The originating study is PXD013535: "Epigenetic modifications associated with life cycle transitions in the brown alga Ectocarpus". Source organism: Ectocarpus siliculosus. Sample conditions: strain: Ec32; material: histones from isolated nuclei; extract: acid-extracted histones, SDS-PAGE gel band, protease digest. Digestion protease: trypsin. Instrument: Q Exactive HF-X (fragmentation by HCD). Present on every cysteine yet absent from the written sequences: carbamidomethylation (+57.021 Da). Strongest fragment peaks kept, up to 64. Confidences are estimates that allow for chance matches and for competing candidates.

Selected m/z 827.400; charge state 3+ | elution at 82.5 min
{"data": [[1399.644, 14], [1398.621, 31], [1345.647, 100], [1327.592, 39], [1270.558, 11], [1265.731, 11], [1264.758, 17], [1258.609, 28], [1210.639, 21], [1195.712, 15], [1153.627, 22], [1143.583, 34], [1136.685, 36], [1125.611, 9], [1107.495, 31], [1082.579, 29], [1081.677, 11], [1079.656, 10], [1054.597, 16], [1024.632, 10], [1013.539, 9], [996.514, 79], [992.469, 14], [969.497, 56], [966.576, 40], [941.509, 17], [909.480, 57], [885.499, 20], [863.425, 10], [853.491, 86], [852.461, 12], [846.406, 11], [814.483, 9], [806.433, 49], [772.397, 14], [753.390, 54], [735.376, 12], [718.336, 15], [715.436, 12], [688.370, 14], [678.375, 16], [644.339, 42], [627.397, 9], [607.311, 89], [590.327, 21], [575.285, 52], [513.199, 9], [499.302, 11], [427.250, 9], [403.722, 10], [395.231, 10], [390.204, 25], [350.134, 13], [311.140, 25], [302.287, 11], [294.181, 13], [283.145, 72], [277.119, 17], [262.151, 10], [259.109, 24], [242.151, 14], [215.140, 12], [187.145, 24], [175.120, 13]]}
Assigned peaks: 294.181 = y(2), 395.231 = y(3), 607.311 = y(5), 735.376 = y(6), 863.425 = y(7), 992.469 = y(8), 1107.495 = y(9), 1270.558 = y(10), 1327.592 = y(11), 1398.621 = y(12), 283.145 = b(4)^2+, 678.375 = b(5), 806.433 = b(6), 403.722 = b(6)^2+, 969.497 = b(7), 1082.579 = b(8), 1153.627 = b(9), 1210.639 = b(10), 718.336 = y(6)-NH3, 846.406 = y(7)-NH3, 242.151 = LAG internal
Candidate: FRNFLQYLAGYDEQQPDTFK (almost certain, 99%)
Mods: none
Elemental formula: C115H162N28O34
Calculated mass: 2479.1808 Da
Explained intensity: 35%
Bond coverage: 14 of 19
From protein: Rab GDP dissociation inhibitor (GDIC1, D8LRP8)
Organism: Ectocarpus siliculosus
Precursor neutral mass: 2479.178 Da
Residues the ladder does not order: F1-F4, P16-D17, F19-K20